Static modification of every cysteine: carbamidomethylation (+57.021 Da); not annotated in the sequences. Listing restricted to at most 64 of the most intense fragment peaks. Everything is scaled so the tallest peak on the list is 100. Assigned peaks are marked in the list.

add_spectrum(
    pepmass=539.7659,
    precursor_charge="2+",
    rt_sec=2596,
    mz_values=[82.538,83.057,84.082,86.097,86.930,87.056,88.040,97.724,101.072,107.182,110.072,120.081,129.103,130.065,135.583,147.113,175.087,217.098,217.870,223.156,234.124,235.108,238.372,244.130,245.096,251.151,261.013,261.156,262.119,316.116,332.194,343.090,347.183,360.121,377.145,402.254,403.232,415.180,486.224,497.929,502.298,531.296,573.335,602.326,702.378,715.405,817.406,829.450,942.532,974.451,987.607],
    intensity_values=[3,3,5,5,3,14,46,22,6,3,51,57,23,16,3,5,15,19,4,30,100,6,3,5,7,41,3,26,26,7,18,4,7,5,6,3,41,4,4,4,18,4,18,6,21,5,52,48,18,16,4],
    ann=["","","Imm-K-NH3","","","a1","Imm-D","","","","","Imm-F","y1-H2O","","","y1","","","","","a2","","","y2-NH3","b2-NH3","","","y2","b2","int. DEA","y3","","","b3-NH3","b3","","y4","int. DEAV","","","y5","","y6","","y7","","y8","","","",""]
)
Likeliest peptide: NFDEAVAANK [99%]
PTMs: none
Chemical formula: C46H71N13O17
Calculated monoisotopic mass: 1077.5091 Da
Precursor mass error: +7.6 ppm
Explained intensity: 58%
Species: Nematostella vectensis
Precursor neutral mass: 1077.517 Da

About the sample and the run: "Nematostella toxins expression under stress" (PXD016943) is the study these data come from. The sample analysed here came from Nematostella vectensis. Three female polyps per tube frozen in liquid nitrogen, lysed in 8 M urea/400 mM ammonium bicarbonate, centrifuged, BCA assay; 10 µg protein analysed by LC-MS/MS on Q Exactive Plus, label-free quantification, technical triplicates. Recorded for this sample: material: whole polyps (3 females pooled); strain: North Carolina population; treatment: control (20 °C, normal conditions). The peptides come from proteins digested with trypsin. Dissociation method: HCD.